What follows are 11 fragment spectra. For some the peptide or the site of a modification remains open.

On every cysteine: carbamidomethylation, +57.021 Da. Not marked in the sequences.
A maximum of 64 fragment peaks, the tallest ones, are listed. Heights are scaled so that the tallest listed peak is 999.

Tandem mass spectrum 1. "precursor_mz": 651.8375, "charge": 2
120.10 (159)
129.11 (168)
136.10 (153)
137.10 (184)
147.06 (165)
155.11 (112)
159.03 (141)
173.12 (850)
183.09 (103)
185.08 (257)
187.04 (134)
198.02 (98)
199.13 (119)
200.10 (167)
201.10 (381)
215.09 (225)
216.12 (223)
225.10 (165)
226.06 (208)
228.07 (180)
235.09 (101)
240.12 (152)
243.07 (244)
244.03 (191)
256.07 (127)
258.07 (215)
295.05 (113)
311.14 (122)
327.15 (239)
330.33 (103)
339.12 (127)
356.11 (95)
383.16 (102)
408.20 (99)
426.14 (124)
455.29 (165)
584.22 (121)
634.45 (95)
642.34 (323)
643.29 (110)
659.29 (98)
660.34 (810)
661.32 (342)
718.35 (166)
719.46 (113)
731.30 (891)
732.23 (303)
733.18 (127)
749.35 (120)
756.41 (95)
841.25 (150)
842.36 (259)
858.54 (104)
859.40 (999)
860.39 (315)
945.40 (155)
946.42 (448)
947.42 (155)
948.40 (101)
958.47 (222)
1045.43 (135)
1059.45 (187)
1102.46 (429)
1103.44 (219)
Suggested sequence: SLGSVQAPSYGAR[Label:13C(6)15N(4)], 0.99
Monoisotopic mass: 1301.6603 Da
Organism: Homo sapiens
Order not fixed by the main ion series: S1-L2, P8-G11
Ions assigned: 136.10 = imm Y; 173.12 = a2; 183.09 = b2-H2O; 185.08 = y1; 201.10 = b2; 240.12 = b3-H2O; 256.07 = y2; 258.07 = b3; 295.05 = y3-H2O; 327.15 = b4-H2O; 426.14 = b5-H2O; 660.34 = y6; 661.32 = y6 iso1; 731.30 = y7; 732.23 = y7 iso1; 842.36 = y8-NH3; 859.40 = y8; 860.39 = y8 iso1; 958.47 = y9; 1045.43 = y10; 1102.46 = y11; 1103.44 = y11 iso1

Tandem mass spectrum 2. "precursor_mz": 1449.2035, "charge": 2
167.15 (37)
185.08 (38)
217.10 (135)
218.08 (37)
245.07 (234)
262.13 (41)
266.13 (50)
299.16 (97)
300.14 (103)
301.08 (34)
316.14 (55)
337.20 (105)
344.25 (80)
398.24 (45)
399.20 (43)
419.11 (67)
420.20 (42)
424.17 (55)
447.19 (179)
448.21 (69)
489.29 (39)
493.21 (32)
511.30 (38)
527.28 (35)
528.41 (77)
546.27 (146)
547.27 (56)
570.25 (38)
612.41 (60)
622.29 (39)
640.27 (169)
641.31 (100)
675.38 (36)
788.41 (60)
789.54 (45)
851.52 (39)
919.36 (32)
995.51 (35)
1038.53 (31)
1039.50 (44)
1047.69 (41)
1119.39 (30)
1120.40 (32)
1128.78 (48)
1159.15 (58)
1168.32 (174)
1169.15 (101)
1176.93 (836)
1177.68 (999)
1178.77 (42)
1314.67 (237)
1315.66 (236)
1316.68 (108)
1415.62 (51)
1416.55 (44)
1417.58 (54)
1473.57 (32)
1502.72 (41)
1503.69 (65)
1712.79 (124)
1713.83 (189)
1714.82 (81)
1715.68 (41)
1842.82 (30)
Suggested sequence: none found

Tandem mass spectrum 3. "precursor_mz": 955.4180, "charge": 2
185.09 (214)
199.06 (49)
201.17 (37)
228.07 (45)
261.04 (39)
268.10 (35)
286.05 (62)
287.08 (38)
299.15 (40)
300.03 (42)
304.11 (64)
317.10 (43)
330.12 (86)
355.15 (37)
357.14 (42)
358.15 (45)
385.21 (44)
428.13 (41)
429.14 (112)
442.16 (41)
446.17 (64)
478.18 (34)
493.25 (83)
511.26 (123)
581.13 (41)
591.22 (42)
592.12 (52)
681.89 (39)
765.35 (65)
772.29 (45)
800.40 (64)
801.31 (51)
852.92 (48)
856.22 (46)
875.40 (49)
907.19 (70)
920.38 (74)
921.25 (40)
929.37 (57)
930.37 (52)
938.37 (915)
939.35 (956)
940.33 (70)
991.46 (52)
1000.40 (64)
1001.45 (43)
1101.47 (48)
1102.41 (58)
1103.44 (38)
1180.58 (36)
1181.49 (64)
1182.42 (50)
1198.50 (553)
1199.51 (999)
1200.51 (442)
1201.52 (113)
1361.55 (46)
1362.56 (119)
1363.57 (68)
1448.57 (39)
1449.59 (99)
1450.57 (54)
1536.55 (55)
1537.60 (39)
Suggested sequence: not identified

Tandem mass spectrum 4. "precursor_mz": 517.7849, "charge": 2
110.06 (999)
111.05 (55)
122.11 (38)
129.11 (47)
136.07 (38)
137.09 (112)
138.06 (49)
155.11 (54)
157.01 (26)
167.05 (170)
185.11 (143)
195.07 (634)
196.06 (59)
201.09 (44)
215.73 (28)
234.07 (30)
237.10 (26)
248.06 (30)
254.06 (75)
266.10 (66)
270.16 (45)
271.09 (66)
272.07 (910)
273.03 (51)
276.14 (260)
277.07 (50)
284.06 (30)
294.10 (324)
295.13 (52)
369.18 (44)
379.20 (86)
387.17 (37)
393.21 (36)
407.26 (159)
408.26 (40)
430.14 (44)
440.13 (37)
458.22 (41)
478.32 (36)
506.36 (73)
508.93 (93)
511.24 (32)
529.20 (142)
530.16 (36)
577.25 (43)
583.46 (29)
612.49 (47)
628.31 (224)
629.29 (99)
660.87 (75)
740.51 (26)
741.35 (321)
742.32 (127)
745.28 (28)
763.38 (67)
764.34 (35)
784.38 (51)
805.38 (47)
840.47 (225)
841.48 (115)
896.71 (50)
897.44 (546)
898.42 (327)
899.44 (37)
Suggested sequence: HGVIVAADSR[Label:13C(6)15N(4)], 0.99
Monoisotopic mass: 1033.5544 Da
Organism: Homo sapiens
Order not fixed by the main ion series: none
Ions assigned: 167.05 = a2 or y1-H2O; 185.11 = y1; 195.07 = b2; 266.10 = a3; 272.07 = y2; 276.14 = b3-H2O; 294.10 = b3; 369.18 = y3-H2O; 379.20 = a4; 387.17 = y3; 407.26 = b4; 408.26 = b4 iso1; 458.22 = y4; 478.32 = a5; 506.36 = b5; 508.93 = precursor-H2O²⁺; 511.24 = y5-H2O; 529.20 = y5; 530.16 = y5 iso1; 577.25 = b6; 628.31 = y6; 629.29 = y6 iso1; 741.35 = y7; 742.32 = y7 iso1; 745.28 = b8-H2O; 763.38 = b8; 764.34 = b8 iso1; 840.47 = y8; 841.48 = y8 iso1; 897.44 = y9; 898.42 = y9 iso1

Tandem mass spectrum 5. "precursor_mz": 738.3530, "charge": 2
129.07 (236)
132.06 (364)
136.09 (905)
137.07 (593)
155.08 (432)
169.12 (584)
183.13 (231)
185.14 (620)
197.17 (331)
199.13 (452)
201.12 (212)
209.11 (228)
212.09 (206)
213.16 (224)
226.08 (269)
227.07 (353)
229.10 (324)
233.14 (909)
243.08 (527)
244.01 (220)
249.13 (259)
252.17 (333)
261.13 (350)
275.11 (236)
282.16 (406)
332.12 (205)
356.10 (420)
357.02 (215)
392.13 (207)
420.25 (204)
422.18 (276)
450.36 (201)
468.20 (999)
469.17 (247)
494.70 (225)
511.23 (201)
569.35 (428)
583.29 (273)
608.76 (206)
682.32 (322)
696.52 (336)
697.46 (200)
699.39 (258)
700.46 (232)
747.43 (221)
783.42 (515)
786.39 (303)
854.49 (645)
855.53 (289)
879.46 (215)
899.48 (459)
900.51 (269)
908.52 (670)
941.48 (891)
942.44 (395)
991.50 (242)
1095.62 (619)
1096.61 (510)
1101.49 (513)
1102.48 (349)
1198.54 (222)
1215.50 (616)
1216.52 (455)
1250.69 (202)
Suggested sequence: LFNCSASLDWPR[Label:13C(6)15N(4)], 0.99
Monoisotopic mass: 1474.6903 Da
Organism: Homo sapiens
Order not fixed by the main ion series: L1-F2
Ions assigned: 185.14 = y1; 233.14 = a2; 243.08 = b2-H2O; 261.13 = b2; 282.16 = y2; 392.13 = y6²⁺; 468.20 = y3; 469.17 = y3 iso1; 583.29 = y4; 608.76 = y10²⁺; 696.52 = y5; 697.46 = y5 iso1; 783.42 = y6; 854.49 = y7; 855.53 = y7 iso1; 941.48 = y8; 942.44 = y8 iso1; 991.50 = b9-NH3; 1101.49 = y9; 1102.48 = y9 iso1; 1198.54 = y10-NH3; 1215.50 = y10; 1216.52 = y10 iso1

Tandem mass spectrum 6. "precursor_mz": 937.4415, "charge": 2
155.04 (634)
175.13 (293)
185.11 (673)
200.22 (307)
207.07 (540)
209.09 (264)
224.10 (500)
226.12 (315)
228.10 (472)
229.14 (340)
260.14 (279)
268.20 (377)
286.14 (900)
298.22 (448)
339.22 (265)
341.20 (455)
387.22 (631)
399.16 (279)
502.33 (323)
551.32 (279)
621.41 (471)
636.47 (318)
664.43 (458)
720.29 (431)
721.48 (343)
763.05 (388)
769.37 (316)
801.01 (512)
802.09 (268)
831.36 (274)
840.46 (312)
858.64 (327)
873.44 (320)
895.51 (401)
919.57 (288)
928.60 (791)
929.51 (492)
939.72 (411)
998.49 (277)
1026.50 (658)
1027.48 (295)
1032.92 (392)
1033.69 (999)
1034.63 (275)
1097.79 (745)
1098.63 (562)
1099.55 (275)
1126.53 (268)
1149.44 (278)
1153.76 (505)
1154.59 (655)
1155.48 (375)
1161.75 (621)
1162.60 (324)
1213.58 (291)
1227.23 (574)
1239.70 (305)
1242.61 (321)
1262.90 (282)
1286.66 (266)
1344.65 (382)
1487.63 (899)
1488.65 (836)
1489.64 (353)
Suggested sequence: GR[Label:13C(6)15N(4)]PMVISSGMQSMDTMK[Label:13C(6)15N(2)], 0.99
Monoisotopic mass: 1872.8685 Da
Organism: Homo sapiens
Order not fixed by the main ion series: G1-R2, P3-V5, S7-G9
Ions assigned: 155.04 = y1; 207.07 = b2-NH3; 224.10 = b2; 268.20 = y2-H2O; 286.14 = y2; 387.22 = y3; 502.33 = y4; 551.32 = b5; 621.41 = b12²⁺; 664.43 = b6; 720.29 = y6; 831.36 = y7-NH3; 895.51 = b9; 928.60 = precursor-H2O²⁺; 998.49 = a10; 1026.50 = b10; 1027.48 = b10 iso1; 1126.53 = a11; 1154.59 = b11; 1155.48 = b11 iso1; 1213.58 = a12; 1487.63 = b14; 1488.65 = b14 iso1

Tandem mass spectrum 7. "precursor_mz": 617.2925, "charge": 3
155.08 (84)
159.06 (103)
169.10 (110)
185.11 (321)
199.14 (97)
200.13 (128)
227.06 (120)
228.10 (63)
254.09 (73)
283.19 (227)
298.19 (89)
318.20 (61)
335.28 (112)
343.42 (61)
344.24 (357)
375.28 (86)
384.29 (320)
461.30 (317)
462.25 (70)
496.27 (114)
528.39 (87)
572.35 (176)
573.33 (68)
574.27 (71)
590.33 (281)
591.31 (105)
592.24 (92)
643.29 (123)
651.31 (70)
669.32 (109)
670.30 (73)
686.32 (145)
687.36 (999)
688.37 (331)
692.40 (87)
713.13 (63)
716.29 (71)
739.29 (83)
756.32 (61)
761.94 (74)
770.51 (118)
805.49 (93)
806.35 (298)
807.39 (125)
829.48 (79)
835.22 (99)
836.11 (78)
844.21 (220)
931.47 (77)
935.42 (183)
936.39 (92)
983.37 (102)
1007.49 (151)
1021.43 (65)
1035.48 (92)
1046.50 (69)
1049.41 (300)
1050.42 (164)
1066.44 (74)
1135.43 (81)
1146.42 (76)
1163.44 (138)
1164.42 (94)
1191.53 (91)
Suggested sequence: YFDR[Label:13C(6)15N(4)]VDENNPEYLR[Label:13C(6)15N(4)], 0.99
Monoisotopic mass: 1848.8546 Da
Organism: Homo sapiens
Order not fixed by the main ion series: R4-D6
Ions assigned: 185.11 = y1; 283.19 = a2; 298.19 = y2; 344.24 = y5²⁺; 461.30 = y3; 462.25 = y3 iso1; 574.27 = b4-H2O; 590.33 = y4; 591.31 = y4 iso1; 669.32 = y5-H2O; 686.32 = b11-H2O²⁺; 687.36 = y5; 688.37 = y5 iso1; 713.13 = y11²⁺; 770.51 = y12²⁺; 806.35 = b6; 807.39 = b6 iso1; 844.21 = y13²⁺; 935.42 = b7; 936.39 = b7 iso1; 1049.41 = b8; 1050.42 = b8 iso1; 1146.42 = b9-NH3; 1163.44 = b9; 1164.42 = b9 iso1

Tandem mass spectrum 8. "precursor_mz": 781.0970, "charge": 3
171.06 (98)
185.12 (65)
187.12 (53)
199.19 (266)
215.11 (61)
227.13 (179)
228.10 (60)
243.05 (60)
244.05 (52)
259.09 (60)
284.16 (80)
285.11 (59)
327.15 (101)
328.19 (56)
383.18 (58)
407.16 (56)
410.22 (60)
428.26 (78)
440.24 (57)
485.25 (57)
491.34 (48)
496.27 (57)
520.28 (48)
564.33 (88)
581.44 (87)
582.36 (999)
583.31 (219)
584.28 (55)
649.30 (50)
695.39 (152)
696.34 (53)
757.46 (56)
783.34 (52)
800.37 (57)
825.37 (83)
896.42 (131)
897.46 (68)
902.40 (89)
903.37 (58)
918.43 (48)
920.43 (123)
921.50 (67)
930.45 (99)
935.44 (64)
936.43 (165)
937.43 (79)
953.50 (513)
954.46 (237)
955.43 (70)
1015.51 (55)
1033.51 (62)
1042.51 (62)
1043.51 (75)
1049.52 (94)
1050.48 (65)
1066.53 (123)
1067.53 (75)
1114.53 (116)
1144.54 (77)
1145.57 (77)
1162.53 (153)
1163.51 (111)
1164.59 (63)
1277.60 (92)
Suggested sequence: ILTSVDQYLELIGNSLPGTTAK[Label:13C(6)15N(2)], 0.99
Monoisotopic mass: 2340.2668 Da
Organism: Homo sapiens
Order not fixed by the main ion series: T3-Q7, N14-S15, T20-K22
Ions assigned: 199.19 = a2; 227.13 = b2; 243.05 = y5²⁺; 327.15 = y3; 410.22 = y4-H2O; 428.26 = y4; 485.25 = y5; 496.27 = b5-H2O; 564.33 = y6-H2O; 581.44 = y12-H2O²⁺; 582.36 = y6; 583.31 = y6 iso1; 695.39 = y7; 696.34 = y7 iso1; 757.46 = b7; 896.42 = y9; 897.46 = y9 iso1; 902.40 = b8-H2O; 920.43 = b8; 921.50 = b8 iso1; 935.44 = y10-H2O; 936.43 = y10-NH3; 937.43 = y10-NH3 iso1; 953.50 = y10; 954.46 = y10 iso1; 1015.51 = b9-H2O; 1033.51 = b9; 1066.53 = y11; 1067.53 = y11 iso1; 1114.53 = y21²⁺; 1144.54 = b10-H2O; 1162.53 = b10; 1163.51 = b10 iso1

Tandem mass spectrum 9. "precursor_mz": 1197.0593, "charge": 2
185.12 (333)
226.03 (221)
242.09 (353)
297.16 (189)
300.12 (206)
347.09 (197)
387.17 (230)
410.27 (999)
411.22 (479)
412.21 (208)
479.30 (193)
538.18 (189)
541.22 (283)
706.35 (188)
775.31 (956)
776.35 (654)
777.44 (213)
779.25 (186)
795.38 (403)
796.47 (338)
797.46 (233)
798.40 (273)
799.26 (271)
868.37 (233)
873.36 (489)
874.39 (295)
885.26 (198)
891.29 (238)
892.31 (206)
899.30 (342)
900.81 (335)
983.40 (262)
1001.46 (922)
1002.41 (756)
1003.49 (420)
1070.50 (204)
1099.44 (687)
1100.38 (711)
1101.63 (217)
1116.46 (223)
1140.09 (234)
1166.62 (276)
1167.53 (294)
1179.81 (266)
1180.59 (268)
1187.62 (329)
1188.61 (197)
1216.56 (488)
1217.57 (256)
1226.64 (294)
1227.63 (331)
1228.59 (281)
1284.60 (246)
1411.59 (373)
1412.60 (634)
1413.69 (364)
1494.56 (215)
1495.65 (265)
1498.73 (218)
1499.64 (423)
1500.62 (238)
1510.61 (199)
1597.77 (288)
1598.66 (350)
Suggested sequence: LQQGAGLESPQGQPEPGAAS[Phospho]PQR[Label:13C(6)15N(4)], 0.99
Monoisotopic mass: 2392.1048 Da
Organism: Homo sapiens
Order not fixed by the main ion series: L1-Q2, Q3-P10, P14-E15, G17-S20, P21-Q22
Ions assigned: 185.12 = y1; 242.09 = b2; 410.27 = y3; 479.30 = y4-H3PO4; 538.18 = b6-NH3; 706.35 = y14-H3PO4²⁺; 775.31 = y8-H3PO4; 776.35 = y7; 777.44 = y7 iso1; 779.25 = b8-H2O; 873.36 = y8; 874.39 = y8 iso1; 1001.46 = y10-H3PO4; 1099.44 = y10; 1166.62 = b12; 1227.63 = y11; 1228.59 = y11 iso1; 1284.60 = y12; 1411.59 = y14-H3PO4; 1412.60 = y13; 1413.69 = y13 iso1; 1498.73 = y15-H3PO4

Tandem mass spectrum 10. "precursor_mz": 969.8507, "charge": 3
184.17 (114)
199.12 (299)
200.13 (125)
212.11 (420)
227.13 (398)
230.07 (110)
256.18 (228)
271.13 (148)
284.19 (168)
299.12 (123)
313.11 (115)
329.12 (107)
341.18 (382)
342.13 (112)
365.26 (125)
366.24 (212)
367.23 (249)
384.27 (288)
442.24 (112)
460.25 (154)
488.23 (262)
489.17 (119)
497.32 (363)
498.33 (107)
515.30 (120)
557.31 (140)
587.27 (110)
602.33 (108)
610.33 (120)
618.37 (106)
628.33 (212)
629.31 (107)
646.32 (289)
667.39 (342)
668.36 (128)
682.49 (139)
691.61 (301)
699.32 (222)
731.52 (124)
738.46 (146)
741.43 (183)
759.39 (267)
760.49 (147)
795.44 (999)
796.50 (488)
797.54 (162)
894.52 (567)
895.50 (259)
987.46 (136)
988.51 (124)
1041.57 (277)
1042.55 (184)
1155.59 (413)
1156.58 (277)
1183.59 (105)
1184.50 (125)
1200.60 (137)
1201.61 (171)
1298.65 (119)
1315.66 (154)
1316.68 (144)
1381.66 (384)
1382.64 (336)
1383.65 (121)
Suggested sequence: LLGFGSALLDNVDPNPENFVGAGIIQTK[Label:13C(6)15N(2)], 0.99
Monoisotopic mass: 2906.5269 Da
Organism: Homo sapiens
Order not fixed by the main ion series: F4-G5, S6-A7, L9-D10, N11-V12, P14-N15, P16-E17, T27-K28
Ions assigned: 199.12 = a2; 227.13 = b2; 256.18 = y2; 284.19 = b3; 384.27 = y3; 460.25 = a5; 488.23 = b5; 497.32 = y4; 498.33 = y4 iso1; 557.31 = b6-H2O; 610.33 = y5; 618.37 = a7; 628.33 = b7-H2O; 629.31 = b7-H2O iso1; 646.32 = b7; 667.39 = y6; 668.36 = y6 iso1; 691.61 = y13²⁺; 738.46 = y7; 741.43 = b8-H2O; 759.39 = b8; 760.49 = b8 iso1; 795.44 = y8; 796.50 = y8 iso1; 894.52 = y9; 895.50 = y9 iso1; 987.46 = b10; 1041.57 = y10; 1042.55 = y10 iso1; 1155.59 = y11; 1156.58 = y11 iso1; 1183.59 = b12-NH3; 1200.60 = b12; 1201.61 = y23-H2O²⁺; 1298.65 = b13-NH3; 1315.66 = b13; 1316.68 = b13 iso1; 1381.66 = y13; 1382.64 = y13 iso1

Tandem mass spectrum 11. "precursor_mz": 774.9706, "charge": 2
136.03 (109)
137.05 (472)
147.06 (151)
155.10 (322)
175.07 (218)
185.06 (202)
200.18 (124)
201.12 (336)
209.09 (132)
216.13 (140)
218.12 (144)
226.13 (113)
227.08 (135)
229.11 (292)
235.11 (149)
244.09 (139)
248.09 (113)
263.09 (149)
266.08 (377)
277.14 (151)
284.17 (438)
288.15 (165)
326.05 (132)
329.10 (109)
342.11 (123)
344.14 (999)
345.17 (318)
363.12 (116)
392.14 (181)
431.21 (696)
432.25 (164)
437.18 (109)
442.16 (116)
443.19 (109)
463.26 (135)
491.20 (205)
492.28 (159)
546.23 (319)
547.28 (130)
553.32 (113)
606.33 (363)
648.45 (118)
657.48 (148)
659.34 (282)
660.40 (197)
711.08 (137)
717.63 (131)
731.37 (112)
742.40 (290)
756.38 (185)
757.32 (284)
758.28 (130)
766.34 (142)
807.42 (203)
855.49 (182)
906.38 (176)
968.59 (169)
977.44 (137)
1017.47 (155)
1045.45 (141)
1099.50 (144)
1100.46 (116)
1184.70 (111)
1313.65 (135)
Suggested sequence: K[Label:13C(6)15N(2)]VESELIK[Label:13C(6)15N(2)]PINPR[Label:13C(6)15N(4)], 0.99
Monoisotopic mass: 1547.9245 Da
Organism: Homo sapiens
Order not fixed by the main ion series: K1-V2, S4-E5, P9-P12
Ions assigned: 185.06 = y1; 218.12 = b2-H2O; 491.20 = y4-H2O; 553.32 = a5; 606.33 = y5; 657.48 = y11²⁺; 742.40 = y6; 807.42 = b7; 855.49 = y7; 968.59 = y8; 1184.70 = y10; 1313.65 = y11

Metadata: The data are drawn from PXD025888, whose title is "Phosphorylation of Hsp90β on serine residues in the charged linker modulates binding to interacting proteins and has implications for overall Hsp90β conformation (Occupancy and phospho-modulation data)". The sample under study is from Homo sapiens. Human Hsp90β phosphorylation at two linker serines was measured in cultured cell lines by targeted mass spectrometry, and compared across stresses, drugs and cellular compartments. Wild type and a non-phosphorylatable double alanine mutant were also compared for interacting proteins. The experiment used Orbitrap Fusion as its mass spectrometer. Fragment m/z values are accurate only to about 0.5.